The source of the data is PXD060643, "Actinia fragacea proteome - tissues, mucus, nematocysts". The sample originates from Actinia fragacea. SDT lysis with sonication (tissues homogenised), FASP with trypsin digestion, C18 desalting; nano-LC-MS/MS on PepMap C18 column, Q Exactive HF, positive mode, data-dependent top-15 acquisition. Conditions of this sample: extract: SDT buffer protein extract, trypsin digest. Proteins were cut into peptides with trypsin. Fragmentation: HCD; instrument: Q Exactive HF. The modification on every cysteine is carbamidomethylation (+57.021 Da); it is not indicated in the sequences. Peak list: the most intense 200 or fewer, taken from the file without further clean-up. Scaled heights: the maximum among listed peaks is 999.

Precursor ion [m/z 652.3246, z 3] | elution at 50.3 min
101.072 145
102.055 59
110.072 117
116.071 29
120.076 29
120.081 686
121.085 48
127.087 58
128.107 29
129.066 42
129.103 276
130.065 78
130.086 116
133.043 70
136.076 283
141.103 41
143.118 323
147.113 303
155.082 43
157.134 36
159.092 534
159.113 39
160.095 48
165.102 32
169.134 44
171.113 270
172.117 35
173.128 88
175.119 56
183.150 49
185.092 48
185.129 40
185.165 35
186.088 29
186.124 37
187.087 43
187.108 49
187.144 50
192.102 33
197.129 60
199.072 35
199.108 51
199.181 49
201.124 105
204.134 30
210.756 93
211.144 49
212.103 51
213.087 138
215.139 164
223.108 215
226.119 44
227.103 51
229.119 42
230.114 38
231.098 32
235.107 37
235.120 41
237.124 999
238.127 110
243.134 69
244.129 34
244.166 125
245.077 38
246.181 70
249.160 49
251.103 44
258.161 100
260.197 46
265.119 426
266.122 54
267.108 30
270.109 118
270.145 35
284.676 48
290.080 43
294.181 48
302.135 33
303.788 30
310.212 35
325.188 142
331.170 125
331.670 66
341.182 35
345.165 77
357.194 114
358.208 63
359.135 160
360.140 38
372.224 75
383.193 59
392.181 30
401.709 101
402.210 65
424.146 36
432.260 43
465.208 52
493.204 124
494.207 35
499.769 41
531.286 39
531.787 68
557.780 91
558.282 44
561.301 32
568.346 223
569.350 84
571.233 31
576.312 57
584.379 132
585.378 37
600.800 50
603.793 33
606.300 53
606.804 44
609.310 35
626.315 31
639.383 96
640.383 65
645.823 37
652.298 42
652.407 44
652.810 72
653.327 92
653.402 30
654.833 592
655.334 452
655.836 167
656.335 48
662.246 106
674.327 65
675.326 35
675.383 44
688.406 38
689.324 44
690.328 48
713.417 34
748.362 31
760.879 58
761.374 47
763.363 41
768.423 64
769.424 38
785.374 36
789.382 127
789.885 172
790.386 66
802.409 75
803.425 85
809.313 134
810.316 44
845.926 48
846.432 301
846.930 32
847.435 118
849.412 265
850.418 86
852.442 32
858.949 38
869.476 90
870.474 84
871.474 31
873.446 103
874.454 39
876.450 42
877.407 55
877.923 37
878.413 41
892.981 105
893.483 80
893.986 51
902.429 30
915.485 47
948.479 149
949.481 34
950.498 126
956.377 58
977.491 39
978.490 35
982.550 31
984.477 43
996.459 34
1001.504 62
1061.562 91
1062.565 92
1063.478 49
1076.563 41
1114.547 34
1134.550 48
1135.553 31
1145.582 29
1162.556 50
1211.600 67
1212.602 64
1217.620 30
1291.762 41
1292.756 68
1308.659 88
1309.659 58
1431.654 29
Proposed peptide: TYIGPDPPHTLSDEWVK, probability 99%
Modified residues: none | Calculated monoisotopic mass: 1953.9472 Da | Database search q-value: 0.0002 | Source protein: Cytochrome c oxidase subunit 4 isoform 1, mitochondrial-like (LOC116297861, A0A6P8I3G1) | Location: 102-118 | Order not shown by the fragments: T1-Y2, P5-D6, S12-D13
Fragment assignments: immonium E (102.055); immonium H (110.072); y1-H2O (129.103); y1-NH3 (130.086); immonium Y (136.076); y1 (147.113); immonium W (159.092); immonium W isotope (160.095); a2 (237.124); a2 isotope (238.127); y2 (246.181); b2 (265.119); b2 isotope (266.122); internal GPD (270.109); internal IGPD (383.193); y3 (432.260); y9++ (557.780); y9++ isotope (558.282); y4 (561.301); y11-H2O++ (645.823); y11++ (654.833); y11++ isotope (655.334); y11++ 2nd isotope (655.836); y11++ 3rd isotope (656.335); y13++ (760.879); y13++ isotope (761.374); y6 (763.363); y14++ (789.382); y14++ isotope (789.885); y14++ 2nd isotope (790.386); y15++ (845.926); y7 (876.450); y8 (977.491); y8 isotope (978.490); y9 (1114.547); y10 (1211.600); y10 isotope (1212.602); y11 (1308.659); y11 isotope (1309.659)